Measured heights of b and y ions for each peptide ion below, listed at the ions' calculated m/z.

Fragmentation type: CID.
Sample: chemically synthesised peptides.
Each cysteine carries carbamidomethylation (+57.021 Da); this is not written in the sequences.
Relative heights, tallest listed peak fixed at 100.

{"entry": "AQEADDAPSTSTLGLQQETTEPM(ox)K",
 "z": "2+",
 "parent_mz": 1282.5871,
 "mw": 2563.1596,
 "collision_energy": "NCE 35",
 "peak_mz": [391.201, 400.183, 515.210, 520.244, 621.291, 630.237, 701.274, 722.339, 746.372, 789.888, 798.326, 840.411, 851.382, 885.358, 932.454, 967.972, 979.440, 986.406, 1025.486, 1073.438, 1082.999, 1107.499, 1174.486, 1183.039, 1220.583, 1247.068, 1287.570, 1344.591, 1390.688, 1457.675, 1491.736, 1578.768, 1585.734, 1679.816, 1713.793, 1766.848, 1842.835, 1863.900, 1934.938, 1943.883],
 "int": [13, 1, 3, 2, 3, 5, 16, 5, 1, 1, 2, 1, 7, 3, 10, 11, 14, 6, 2, 5, 3, 26, 5, 7, 10, 3, 1, 3, 19, 14, 21, 24, 8, 13, 5, 6, 8, 100, 19, 4],
 "assignment": ["y3", "b4", "b5", "y4", "y5", "b6", "b7", "y6", "y13^2", "y14^2", "b8", "y15^2", "y7", "b9", "y17^2", "y18^2", "y8", "b10", "y19^2", "b11", "y20^2", "y9", "b12", "y22^2", "y10", "y23^2", "b13", "b14", "y12", "b15", "y13", "y14", "b16", "y15", "b17", "y16", "b18", "y17", "y18", "b19"]}

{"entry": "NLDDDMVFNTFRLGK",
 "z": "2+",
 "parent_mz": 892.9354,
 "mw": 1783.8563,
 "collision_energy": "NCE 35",
 "peak_mz": [317.218, 343.161, 418.243, 458.188, 473.319, 541.311, 573.215, 606.832, 620.388, 664.345, 704.256, 721.436, 721.858, 734.830, 779.372, 791.372, 803.324, 819.883, 835.478, 835.914, 950.392, 982.547, 1064.435, 1081.615, 1165.483, 1212.656, 1312.551, 1327.683, 1442.710, 1468.653, 1557.737, 1581.737, 1638.758],
 "int": [6, 2, 1, 4, 11, 2, 11, 7, 17, 26, 12, 45, 45, 2, 22, 2, 16, 5, 55, 55, 5, 100, 7, 35, 2, 32, 1, 14, 7, 12, 13, 9, 5],
 "assignment": ["y3", "b3", "y7^2", "b4", "y4", "y9^2", "b5", "y10^2", "y5", "y11^2", "b6", "y6", "y12^2", "b12^2", "y13^2", "b13^2", "b7", "b14^2", "y7", "y14^2", "b8", "y8", "b9", "y9", "b10", "y10", "b11", "y11", "y12", "b12", "y13", "b13", "b14"]}

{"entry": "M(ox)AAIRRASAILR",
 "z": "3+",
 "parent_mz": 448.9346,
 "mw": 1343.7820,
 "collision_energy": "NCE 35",
 "peak_mz": [144.605, 175.119, 201.147, 219.080, 236.666, 280.155, 280.182, 288.203, 290.117, 315.700, 358.205, 393.724, 393.751, 401.287, 403.201, 437.240, 471.801, 472.324, 472.758, 528.343, 529.300, 559.302, 559.356, 563.862, 585.842, 599.381, 630.393, 786.440, 786.494, 1057.594, 1126.717],
 "int": [1, 44, 3, 12, 1, 1, 1, 9, 5, 2, 33, 38, 38, 27, 2, 35, 4, 26, 26, 2, 82, 34, 34, 25, 100, 6, 41, 1, 1, 1, 1],
 "assignment": ["y2^2", "y1", "y3^2", "b2", "y4^2", "b5^2", "y5^2", "y2", "b3", "y6^2", "b6^2", "b7^2", "y7^2", "y3", "b4", "b8^2", "y8^2", "y4", "b9^2", "y9^2", "b10^2", "b5", "y5", "y10^2", "b11^2", "y11^2", "y6", "b7", "y7", "b10", "y10"]}

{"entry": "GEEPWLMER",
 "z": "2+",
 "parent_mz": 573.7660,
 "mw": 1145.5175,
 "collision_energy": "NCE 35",
 "peak_mz": [175.119, 187.071, 304.162, 316.114, 413.167, 416.213, 435.202, 480.734, 545.255, 548.286, 599.246, 712.330, 734.365, 831.418, 843.371, 960.461, 972.413],
 "int": [3, 16, 16, 23, 4, 32, 23, 33, 32, 11, 5, 16, 4, 100, 15, 12, 5],
 "assignment": ["y1", "b2", "y2", "b3", "b4", "y6^2", "y3", "y7^2", "y8^2", "y4", "b5", "b6", "y5", "y6", "b7", "y7", "b8"]}

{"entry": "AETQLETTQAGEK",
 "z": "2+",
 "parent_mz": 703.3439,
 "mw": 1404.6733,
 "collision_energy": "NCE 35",
 "peak_mz": [276.155, 302.135, 317.164, 333.177, 367.688, 404.214, 430.193, 432.209, 532.273, 543.277, 552.780, 603.304, 633.320, 672.320, 734.368, 773.368, 863.411, 874.415, 976.495, 1002.474, 1073.511, 1104.553, 1130.532, 1205.601, 1259.575],
 "int": [4, 6, 5, 19, 2, 39, 7, 5, 27, 34, 15, 81, 39, 64, 58, 18, 100, 12, 72, 23, 22, 15, 9, 11, 13],
 "assignment": ["y2", "b3", "y6^2", "y3", "y7^2", "y4", "b4", "y8^2", "y5", "b5", "y10^2", "y11^2", "y6", "b6", "y7", "b7", "y8", "b8", "y9", "b9", "b10", "y10", "b11", "y11", "b12"]}

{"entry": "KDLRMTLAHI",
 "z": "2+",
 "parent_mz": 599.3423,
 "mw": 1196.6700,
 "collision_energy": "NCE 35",
 "peak_mz": [244.129, 269.161, 340.198, 343.189, 357.213, 373.205, 421.239, 453.282, 465.265, 513.314, 533.795, 535.295, 554.330, 644.355, 685.370, 745.403, 841.471, 858.487, 929.524, 954.555, 1066.583, 1069.582],
 "int": [2, 16, 10, 2, 9, 3, 2, 5, 3, 8, 100, 15, 19, 4, 5, 4, 7, 7, 22, 4, 3, 28],
 "assignment": ["b2", "y2", "y3", "y6^2", "b3", "b6^2", "y7^2", "y4", "b8^2", "b4", "b9^2", "y9^2", "y5", "b5", "y6", "b6", "y7", "b7", "b8", "y8", "b9", "y9"]}

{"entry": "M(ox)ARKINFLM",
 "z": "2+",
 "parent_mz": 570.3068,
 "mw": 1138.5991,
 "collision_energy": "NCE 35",
 "peak_mz": [219.080, 252.142, 263.142, 308.684, 375.181, 383.220, 410.211, 439.239, 461.271, 495.781, 496.789, 503.276, 524.254, 616.360, 637.338, 730.403, 765.433, 877.471, 921.534, 990.555, 992.571],
 "int": [2, 1, 7, 1, 12, 2, 5, 15, 3, 100, 10, 8, 12, 18, 1, 15, 2, 6, 1, 11, 1],
 "assignment": ["b2", "b4^2", "y2", "b5^2", "b3", "y6^2", "y3", "b7^2", "y7^2", "b8^2", "y8^2", "b4", "y4", "b5", "y5", "b6", "y6", "b7", "y7", "b8", "y8"]}

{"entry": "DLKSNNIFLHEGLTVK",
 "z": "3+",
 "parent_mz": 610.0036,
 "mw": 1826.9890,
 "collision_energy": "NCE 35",
 "peak_mz": [229.118, 230.660, 246.181, 259.171, 336.669, 347.229, 357.213, 392.222, 393.211, 444.245, 448.764, 460.313, 466.745, 517.334, 522.298, 523.287, 558.288, 591.817, 635.861, 646.377, 656.338, 672.331, 692.883, 736.399, 741.391, 783.436, 785.415, 791.915, 800.446, 841.449, 856.988, 896.520, 932.484, 1043.588, 1045.568, 1156.672, 1182.627, 1311.669],
 "int": [2, 1, 1, 1, 1, 2, 3, 18, 5, 3, 7, 1, 3, 14, 10, 3, 3, 13, 2, 19, 12, 15, 11, 100, 5, 47, 20, 9, 44, 9, 1, 17, 10, 13, 6, 1, 1, 1],
 "assignment": ["b2", "y4^2", "y2", "y5^2", "b6^2", "y3", "b3", "y7^2", "b7^2", "b4", "y8^2", "y4", "b8^2", "y5", "y9^2", "b9^2", "b5", "b10^2", "y11^2", "y6", "b11^2", "b6", "y12^2", "y13^2", "b13^2", "y7", "b7", "b14^2", "y14^2", "b15^2", "y15^2", "y8", "b8", "y9", "b9", "y10", "b10", "b11"]}

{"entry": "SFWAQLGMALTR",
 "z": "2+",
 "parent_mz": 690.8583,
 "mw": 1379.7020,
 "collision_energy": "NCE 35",
 "peak_mz": [235.108, 276.167, 381.221, 389.251, 421.187, 445.250, 460.288, 492.224, 573.808, 591.328, 620.283, 647.342, 648.350, 733.367, 761.434, 790.388, 889.492, 921.429, 960.530, 992.466, 1105.550, 1146.609, 1206.598, 1293.677],
 "int": [3, 14, 1, 20, 13, 5, 30, 18, 63, 21, 10, 3, 100, 44, 29, 12, 31, 20, 28, 16, 15, 9, 7, 1],
 "assignment": ["b2", "y2", "y7^2", "y3", "b3", "y8^2", "y4", "b4", "y10^2", "y5", "b5", "y11^2", "y6", "b6", "y7", "b7", "y8", "b8", "y9", "b9", "b10", "y10", "b11", "y11"]}

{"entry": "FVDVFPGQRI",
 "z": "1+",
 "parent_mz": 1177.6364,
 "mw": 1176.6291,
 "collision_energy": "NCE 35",
 "peak_mz": [362.171, 416.262, 461.239, 473.283, 570.336, 608.308, 705.361, 717.404, 762.382, 816.473, 890.441, 931.500, 1030.568, 1046.542],
 "int": [1, 1, 1, 1, 5, 1, 1, 5, 1, 100, 1, 4, 1, 8],
 "assignment": ["b3", "y3", "b4", "y4", "y5", "b5", "b6", "y6", "b7", "y7", "b8", "y8", "y9", "b9"]}